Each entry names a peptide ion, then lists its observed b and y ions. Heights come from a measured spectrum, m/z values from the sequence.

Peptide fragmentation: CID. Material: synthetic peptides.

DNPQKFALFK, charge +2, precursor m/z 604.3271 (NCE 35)
230.077 3 b2+
294.181 7 y2+
407.265 4 y3+
455.188 2 b4+
478.302 5 y4+
489.792 100 y8++
531.274 1 b9++
546.814 79 y9++
583.283 3 b5+
625.371 14 y5+
730.352 2 b6+
753.466 8 y6+
801.389 2 b7+
881.524 3 y7+
914.473 4 b8+
978.577 13 y8+
1061.542 3 b9+

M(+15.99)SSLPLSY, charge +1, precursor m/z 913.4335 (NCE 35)
269.113 2 y2+
435.191 4 b4+
479.250 100 y4+
532.244 2 b5+
592.334 5 y5+
645.328 12 b6+
679.366 3 y6+
732.360 19 b7+

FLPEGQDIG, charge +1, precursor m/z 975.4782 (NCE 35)
489.230 2 y5+
672.335 7 b6+
715.326 100 y7+
787.362 7 b7+
900.446 39 b8+

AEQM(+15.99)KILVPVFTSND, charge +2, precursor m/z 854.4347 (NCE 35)
436.167 2 y4+
583.236 4 y5+
717.360 4 b6+
754.395 2 y13++
779.357 98 y7+
787.916 2 b14++
830.444 12 b7+
878.425 11 y8+
929.512 100 b8+
991.509 3 y9+
1125.634 7 b10+
1272.702 3 b11+
1373.750 1 b12+

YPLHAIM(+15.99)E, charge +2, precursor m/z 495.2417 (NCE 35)
148.060 7 y1+
261.123 8 b2+
295.096 48 y2+
308.642 2 y5++
348.197 4 b6++
365.184 6 y6++
374.207 4 b3+
408.180 48 y3+
413.710 26 y7++
421.715 100 b7++
479.217 6 y4+
511.266 8 b4+
582.303 12 b5+
616.276 8 y5+
695.388 68 b6+
729.360 14 y6+
826.413 10 y7+
842.423 38 b7+

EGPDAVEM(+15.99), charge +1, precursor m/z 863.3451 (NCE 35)
284.124 15 b3+
295.096 20 y2+
394.164 29 y3+
399.151 5 b4+
465.201 20 y4+
470.188 12 b5+
569.257 100 b6+
677.281 54 y6+
698.299 95 b7+
734.303 2 y7+

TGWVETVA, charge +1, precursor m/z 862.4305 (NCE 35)
444.224 2 b4+
573.267 11 b5+
674.314 18 b6+
773.383 100 b7+

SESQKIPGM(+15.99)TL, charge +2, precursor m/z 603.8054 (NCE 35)
217.082 3 b2+
233.150 3 y2+
304.114 1 b3+
414.217 2 b8++
432.173 3 b4+
487.734 3 b9++
495.768 15 y9++
534.259 100 y5+
538.258 12 b10++
560.267 14 b5+
647.343 6 y6+
673.352 88 b6+
770.404 2 b7+
775.438 7 y7+
903.497 2 y8+
974.461 7 b9+
990.529 7 y9+

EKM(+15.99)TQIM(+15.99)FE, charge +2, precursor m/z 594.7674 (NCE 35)
258.145 3 b2+
295.129 100 y2+
405.180 7 b3+
442.164 99 y3+
447.707 8 b7++
506.228 14 b4+
521.241 38 b8++
530.246 39 y8++
555.248 90 y4+
634.286 38 b5+
683.307 15 y5+
747.371 31 b6+
784.355 20 y6+
894.406 49 b7+
931.390 18 y7+
1041.474 17 b8+
1059.485 1 y8+